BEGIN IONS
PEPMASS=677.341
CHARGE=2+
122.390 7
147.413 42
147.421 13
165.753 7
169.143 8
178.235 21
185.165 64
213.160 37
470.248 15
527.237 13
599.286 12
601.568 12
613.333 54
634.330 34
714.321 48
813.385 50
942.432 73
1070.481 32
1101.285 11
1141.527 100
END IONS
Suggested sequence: VLAQEVDESHAR (prob. 99%)
Mods: none
Formula: C56H92N18O21
Share of listed intensity explained: 68%
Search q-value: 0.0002
Organism: Trichoplusia ni
Assignments:
185.165 → a2
213.160 → b2
470.248 → y4
527.237 → y9-NH3++
599.286 → y5
714.321 → y6
813.385 → y7
942.432 → y8
1070.481 → y9
1141.527 → y10

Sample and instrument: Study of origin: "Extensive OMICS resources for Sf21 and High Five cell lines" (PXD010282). Species in the dataset: Spodoptera frugiperda and Trichoplusia ni. Recorded for this sample: strain: High Five; material: cells; extract: tryptic peptides, high pH reversed-phase prefractionated; method: MaxQuant Andromeda peak list, HCD FTMS. The sample was digested using trypsin. Fragment peaks have been charge-reduced to 1+ wherever their charge could be determined.